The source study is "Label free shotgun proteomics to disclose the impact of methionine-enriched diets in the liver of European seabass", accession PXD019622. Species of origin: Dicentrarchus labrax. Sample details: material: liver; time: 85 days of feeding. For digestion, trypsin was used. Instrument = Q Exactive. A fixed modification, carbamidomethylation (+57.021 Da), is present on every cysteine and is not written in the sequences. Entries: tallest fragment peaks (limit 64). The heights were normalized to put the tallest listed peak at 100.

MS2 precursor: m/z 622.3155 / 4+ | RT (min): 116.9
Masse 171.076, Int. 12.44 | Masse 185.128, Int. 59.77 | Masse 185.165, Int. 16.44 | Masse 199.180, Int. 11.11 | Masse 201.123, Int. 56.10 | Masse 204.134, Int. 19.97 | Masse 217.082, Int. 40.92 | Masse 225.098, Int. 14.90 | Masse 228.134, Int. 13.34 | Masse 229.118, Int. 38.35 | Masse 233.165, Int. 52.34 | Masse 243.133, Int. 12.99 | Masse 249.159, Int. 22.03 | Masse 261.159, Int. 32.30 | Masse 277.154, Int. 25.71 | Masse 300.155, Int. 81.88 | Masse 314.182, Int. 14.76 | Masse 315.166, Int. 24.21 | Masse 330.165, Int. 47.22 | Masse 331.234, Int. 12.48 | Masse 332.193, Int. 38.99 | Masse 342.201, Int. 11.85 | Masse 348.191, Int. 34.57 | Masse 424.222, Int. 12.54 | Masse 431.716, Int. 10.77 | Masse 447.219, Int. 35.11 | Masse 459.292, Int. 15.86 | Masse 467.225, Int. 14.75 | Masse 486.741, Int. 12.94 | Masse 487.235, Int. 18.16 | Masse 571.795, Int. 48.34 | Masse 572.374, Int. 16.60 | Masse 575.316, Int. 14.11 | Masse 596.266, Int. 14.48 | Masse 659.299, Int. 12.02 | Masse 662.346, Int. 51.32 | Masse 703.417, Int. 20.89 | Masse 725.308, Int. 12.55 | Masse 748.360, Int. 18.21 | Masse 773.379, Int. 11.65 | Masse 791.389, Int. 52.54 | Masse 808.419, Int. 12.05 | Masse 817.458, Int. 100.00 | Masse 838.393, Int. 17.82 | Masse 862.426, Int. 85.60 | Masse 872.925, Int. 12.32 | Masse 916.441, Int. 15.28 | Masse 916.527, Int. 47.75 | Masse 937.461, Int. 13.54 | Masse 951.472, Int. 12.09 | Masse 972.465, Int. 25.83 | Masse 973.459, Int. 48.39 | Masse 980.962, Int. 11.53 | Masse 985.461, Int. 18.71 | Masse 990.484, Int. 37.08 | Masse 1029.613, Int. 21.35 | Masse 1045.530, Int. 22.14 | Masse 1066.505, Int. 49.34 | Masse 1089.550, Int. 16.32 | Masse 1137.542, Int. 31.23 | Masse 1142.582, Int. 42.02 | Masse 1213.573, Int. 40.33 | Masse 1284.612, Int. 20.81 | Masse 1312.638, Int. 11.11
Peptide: LADLLESHLEEFVQAESKDQGK (99%)
Mods: none; Molecular formula: C108H172N28O39; Theoretical neutral mass: 2485.2336 Da; Error: -0.3 ppm; Backbone bonds with an ion: 14 of 21; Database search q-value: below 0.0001; Stretches of unproven order: L1-A2, H8-F12, G21-K22
Identified fragments: 204.13: y2 +GK, 332.19: y3 +Q, 447.22: y4 +D, 575.32: y5 +K, 662.35: y6 +S, 791.39: y7 +E, 862.43: y8 +A, 431.72: y8(2+), 990.48: y9 +Q, 1089.55: y10 +V, 872.93: y15(2+), 916.44: y16(2+) +S, 980.96: y17(2+) +E, 185.13: b2 +LA, 300.16: b3 +D, 314.18: y3-H2O, 315.17: y3-NH3, 773.38: y7-H2O, 972.47: y9-H2O, 973.46: y9-NH3, 486.74: y9-H2O(2+), 487.24: y9-NH3(2+), 330.17: internal LES, 342.20: internal DLL, 467.23: internal LESH